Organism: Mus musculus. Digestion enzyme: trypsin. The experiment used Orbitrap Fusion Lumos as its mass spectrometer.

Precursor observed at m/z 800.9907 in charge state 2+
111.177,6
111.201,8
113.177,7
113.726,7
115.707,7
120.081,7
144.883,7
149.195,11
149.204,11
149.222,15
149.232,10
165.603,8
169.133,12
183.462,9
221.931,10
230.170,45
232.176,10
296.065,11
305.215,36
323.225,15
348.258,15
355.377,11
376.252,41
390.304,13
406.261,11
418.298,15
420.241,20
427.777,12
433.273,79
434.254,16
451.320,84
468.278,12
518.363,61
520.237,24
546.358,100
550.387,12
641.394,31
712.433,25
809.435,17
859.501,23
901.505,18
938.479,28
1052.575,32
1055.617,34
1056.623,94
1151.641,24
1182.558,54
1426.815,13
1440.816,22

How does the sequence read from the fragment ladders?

The 2+ precursor ion, m/z 800.9907, has neutral mass 1599.967 Da.

With water plus a proton (19.018) as the starting point, the y ladder from the C-terminus reads:
y1 451.320: +432.302 = K(+304.21)
y2 641.394: +190.074 = W(+3.99)
y3 712.433: +71.039 = A
y4 859.501: +147.068 = F
y6 1055.617: +196.116 = a gap, perhaps P + V
Last y ion to MH+: 545.36 = a gap, perhaps L/I + Q, after taking off the terminal +304.21

b ladder (N-terminus first), start = proton (1.007):
b1 376.252: +375.245 = A with the terminal +304.21
b2 433.273: +57.021 = G
b3 546.358: +113.085 = L/I

So far the sequence reads [TMTpro]-AGL(196.116 Da)FAW[Trp->Kynurenin]K[TMTpro], with masses in place of the unread parts. Any L could be I.

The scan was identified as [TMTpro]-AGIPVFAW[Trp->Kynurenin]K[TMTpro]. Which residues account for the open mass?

- PV: calculated 196.121, observed 196.116
Peptide mass: 1599.963 Da (calculated).

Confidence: probable
Annotated peaks: b3 = 546.358, y1 = 451.320, b2 = 433.273, a3 = 518.363, b1 = 376.252, tag ion = 305.215, y6 = 1055.617, y2 = 641.394, y3 = 712.433, y4 = 859.501, a1 = 348.258, F immonium = 120.081